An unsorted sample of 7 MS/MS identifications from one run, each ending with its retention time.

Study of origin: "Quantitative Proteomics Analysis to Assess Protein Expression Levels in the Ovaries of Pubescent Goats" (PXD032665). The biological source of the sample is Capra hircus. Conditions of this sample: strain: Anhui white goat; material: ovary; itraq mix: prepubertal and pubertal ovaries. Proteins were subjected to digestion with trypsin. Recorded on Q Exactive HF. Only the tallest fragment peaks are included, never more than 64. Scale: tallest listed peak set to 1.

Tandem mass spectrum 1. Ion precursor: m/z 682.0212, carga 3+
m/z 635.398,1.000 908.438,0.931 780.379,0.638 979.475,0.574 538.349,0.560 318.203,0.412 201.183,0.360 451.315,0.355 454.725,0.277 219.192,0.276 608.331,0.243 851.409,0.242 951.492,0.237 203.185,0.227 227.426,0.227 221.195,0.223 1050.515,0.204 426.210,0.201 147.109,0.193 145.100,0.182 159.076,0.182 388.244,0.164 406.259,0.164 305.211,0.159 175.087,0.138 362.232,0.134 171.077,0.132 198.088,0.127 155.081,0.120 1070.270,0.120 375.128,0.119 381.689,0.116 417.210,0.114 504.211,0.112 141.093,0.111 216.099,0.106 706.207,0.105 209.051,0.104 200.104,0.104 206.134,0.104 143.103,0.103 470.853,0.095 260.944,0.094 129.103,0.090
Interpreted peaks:
451.315  y1+ +K(itraq8)
538.349  y2+ +S
635.398  y3+ +P
318.203  y3++
406.259  b1+ +(itraq8)-T
608.331  b2+ +W(ox)
780.379  b4+ +GD
851.409  b5+ +A
908.438  b6+ +G
979.475  b7+ +A
1050.515  b8+ +A
159.076  int AS
198.088  int ASG-H2O
200.104  int AGA
216.099  int ASG
375.128  int W(ox)GD
305.211  tag ion
Candidate peptides:
1. (itraq8)-TW(ox)GDAGAASGGGTPSK(itraq8) (prob. 90%)
Eluted at 28.8 min

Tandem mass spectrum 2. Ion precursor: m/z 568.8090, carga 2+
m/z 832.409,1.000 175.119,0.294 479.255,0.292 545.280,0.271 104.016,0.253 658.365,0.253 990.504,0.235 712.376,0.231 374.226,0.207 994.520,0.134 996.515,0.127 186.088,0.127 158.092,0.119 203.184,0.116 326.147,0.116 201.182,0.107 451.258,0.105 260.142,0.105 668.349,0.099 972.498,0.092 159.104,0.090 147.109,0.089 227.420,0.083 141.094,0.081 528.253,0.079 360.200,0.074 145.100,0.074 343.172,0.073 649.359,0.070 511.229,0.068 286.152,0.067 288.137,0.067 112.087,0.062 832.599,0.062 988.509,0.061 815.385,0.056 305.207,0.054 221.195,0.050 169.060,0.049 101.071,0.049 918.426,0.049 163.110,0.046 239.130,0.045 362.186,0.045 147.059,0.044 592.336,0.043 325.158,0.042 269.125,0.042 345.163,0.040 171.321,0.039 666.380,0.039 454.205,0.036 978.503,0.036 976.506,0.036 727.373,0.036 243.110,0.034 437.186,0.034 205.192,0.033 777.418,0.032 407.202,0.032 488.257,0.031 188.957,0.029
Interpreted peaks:
175.119  y1+ +R
360.200  y3+ +GQ
488.257  y4+ +Q
545.280  y5+ +G
658.365  y6+ +I
479.255  b1+ +(itraq8)-C(pam)
592.336  b2+ +I
649.359  b3+ +G
777.418  b4+ +Q
158.092  y1-NH3+
286.152  y2-NH3+
343.172  y3-NH3+
528.253  y5-NH3+
451.258  a1+
243.110  int GQG
101.071  Imm-Q
112.087  Imm-R-NH3
Candidate peptides:
1. (itraq8)-C(pam)IGQGQR (prob. 90%)
Eluted at 19.7 min

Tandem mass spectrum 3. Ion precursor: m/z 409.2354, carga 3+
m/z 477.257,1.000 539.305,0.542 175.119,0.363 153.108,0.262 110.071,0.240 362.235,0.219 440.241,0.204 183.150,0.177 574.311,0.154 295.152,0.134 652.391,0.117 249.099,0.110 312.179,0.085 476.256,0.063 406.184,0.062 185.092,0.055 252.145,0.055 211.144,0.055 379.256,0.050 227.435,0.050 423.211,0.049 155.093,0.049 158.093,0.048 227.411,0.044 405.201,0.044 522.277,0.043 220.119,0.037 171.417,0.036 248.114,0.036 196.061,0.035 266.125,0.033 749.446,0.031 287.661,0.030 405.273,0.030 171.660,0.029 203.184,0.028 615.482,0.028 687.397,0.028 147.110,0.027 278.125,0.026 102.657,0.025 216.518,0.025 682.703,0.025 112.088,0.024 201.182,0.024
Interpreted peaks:
175.119  y1+ +R
312.179  y2+ +H
440.241  y3+ +Q
539.305  y4+ +V
652.391  y5+ +I
749.446  y6+ +P
362.235  b1+ +(itraq8)-G
477.257  b2+ +D
574.311  b3+ +P
687.397  b4+ +I
158.093  y1-NH3+
295.152  y2-NH3+
423.211  y3-NH3+
522.277  y4-NH3+
183.150  int PI-CO
211.144  int PI
266.125  int QH
110.071  Imm-H
112.088  Imm-R-NH3
Candidate peptides:
1. (itraq8)-GDPIVQHR (prob. 99%)
Eluted at 20.9 min

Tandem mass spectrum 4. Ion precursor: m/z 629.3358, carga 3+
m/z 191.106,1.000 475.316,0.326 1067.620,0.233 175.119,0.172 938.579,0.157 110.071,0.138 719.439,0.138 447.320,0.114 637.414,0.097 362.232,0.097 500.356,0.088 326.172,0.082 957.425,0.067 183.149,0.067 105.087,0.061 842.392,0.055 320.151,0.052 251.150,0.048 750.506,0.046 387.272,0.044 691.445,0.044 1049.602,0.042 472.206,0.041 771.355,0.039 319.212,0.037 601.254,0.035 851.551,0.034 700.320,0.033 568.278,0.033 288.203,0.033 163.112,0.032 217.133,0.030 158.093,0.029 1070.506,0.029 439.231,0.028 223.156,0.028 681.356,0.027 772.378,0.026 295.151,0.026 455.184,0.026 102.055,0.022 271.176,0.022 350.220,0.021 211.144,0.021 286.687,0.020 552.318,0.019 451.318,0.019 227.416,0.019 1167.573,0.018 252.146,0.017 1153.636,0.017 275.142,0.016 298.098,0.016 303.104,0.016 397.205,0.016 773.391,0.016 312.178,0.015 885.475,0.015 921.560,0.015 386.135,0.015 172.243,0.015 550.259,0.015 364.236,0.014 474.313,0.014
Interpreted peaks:
175.119  y1+ +R
312.178  y2+ +H
472.206  y3+ +C(cam)
601.254  y4+ +E
700.320  y5+ +V
771.355  y6+ +A
842.392  y7+ +A
957.425  y8+ +D
1070.506  y9+ +L
1167.573  y10+ +P
362.232  b1+ +(itraq8)-G
475.316  b2+ +I
719.439  b4+ +PF
158.093  y1-NH3+
295.151  y2-NH3+
455.184  y3-NH3+
447.320  a2+
691.445  a4+
326.172  int PLD
397.205  int PLDA
102.055  Imm-E
110.071  Imm-H
Candidate peptides:
1. (itraq8)-GIPFPLDAAVEC(cam)HR (prob. 99%)
Eluted at 46.8 min

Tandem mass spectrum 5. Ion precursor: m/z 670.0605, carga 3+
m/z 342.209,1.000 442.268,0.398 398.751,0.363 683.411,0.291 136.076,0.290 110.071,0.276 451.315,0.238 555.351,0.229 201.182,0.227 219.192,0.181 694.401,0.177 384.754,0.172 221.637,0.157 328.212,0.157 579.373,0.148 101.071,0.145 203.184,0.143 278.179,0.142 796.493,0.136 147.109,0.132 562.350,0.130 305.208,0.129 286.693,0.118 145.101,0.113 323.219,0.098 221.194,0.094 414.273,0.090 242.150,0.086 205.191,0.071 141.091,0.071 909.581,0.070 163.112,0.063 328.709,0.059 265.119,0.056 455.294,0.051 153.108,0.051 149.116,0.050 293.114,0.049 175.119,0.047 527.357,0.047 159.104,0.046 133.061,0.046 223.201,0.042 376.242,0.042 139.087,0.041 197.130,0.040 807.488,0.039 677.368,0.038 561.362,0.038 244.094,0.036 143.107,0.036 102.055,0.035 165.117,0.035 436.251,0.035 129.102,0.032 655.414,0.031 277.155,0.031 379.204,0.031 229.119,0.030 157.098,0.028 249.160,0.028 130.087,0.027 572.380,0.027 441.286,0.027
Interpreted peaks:
451.315  y1+ +K(itraq8)
579.373  y2+ +Q
694.401  y3+ +N(deam)
807.488  y4+ +I
442.268  b1+ +(itraq8)-H
221.637  b1++
555.351  b2+ +L
278.179  b2++
683.411  b3+ +Q
342.209  b3++
796.493  b4+ +I
398.751  b4++
909.581  b5+ +I
455.294  b5++
561.362  y2-H2O+
562.350  y2-NH3+
677.368  y3-NH3+
414.273  a1+
527.357  a2+
655.414  a3+
229.119  int IN(deam)
242.150  int LQ
244.094  int N(deam)Q
249.160  int IY-CO
265.119  int YE-CO
277.155  int IY
293.114  int YE
101.071  Imm-Q
102.055  Imm-E
110.071  Imm-H
136.076  Imm-Y
305.208  tag ion
Candidate peptides:
1. (itraq8)-HLQIIYEIN(deam)QK(itraq8) (prob. 99%)
Eluted at 42.1 min

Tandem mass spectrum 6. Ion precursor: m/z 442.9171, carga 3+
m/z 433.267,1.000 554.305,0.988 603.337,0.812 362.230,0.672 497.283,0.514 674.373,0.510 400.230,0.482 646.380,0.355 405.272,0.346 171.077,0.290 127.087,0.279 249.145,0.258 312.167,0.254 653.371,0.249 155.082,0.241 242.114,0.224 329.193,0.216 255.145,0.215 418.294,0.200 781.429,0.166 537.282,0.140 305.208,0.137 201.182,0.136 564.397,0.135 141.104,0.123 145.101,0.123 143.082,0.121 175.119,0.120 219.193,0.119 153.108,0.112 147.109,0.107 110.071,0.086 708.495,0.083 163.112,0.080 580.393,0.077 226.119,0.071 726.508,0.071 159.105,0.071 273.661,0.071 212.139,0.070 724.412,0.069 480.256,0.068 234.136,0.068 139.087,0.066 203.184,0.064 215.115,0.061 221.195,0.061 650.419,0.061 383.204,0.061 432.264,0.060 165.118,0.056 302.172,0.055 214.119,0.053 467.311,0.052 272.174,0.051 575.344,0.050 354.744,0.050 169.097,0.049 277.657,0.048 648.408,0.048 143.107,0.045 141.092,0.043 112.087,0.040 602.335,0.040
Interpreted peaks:
175.119  y1+ +R
272.174  y2+ +P
329.193  y3+ +G
400.230  y4+ +A
497.283  y5+ +P
249.145  y5++
554.305  y6+ +G
277.657  y6++
362.230  b1+ +(itraq8)-G
433.267  b2+ +A
255.145  y2-NH3+
312.167  y3-NH3+
383.204  y4-NH3+
480.256  y5-NH3+
537.282  y6-NH3+
405.272  a2+
127.087  int PG-CO
141.104  int PA-CO
155.082  int PG
169.097  int PA
226.119  int GPA
242.114  int GSP
112.087  Imm-R-NH3
Candidate peptides:
1. (itraq8)-GAVGSPGPAGPR (prob. 99%)
Eluted at 22.9 min

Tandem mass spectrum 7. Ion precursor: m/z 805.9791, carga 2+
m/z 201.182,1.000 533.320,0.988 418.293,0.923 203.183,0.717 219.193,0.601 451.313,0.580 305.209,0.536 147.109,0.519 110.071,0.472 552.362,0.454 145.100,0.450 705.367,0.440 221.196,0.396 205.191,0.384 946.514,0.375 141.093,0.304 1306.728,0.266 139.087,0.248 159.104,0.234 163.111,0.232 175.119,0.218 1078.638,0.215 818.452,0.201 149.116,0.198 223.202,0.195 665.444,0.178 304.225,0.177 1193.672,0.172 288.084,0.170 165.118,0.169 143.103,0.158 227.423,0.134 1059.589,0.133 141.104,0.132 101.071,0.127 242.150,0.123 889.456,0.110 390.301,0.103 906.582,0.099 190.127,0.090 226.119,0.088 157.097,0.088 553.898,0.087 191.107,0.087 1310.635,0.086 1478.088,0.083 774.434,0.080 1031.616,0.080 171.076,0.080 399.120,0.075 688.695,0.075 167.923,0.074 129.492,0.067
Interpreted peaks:
451.313  y1+ +K(itraq8)
552.362  y2+ +T
665.444  y3+ +I
906.582  y5+ +LQ
1078.638  y7+ +GD
1193.672  y8+ +N(deam)
418.293  b1+ +(itraq8)-I
533.320  b2+ +N(deam)
705.367  b4+ +GD
818.452  b5+ +L
946.514  b6+ +Q
1059.589  b7+ +I
390.301  a1+
101.071  Imm-Q
305.209  tag ion
Candidate peptides:
1. (itraq8)-IN(deam)GDLQITK(itraq8) (prob. 99%)
Eluted at 38.8 min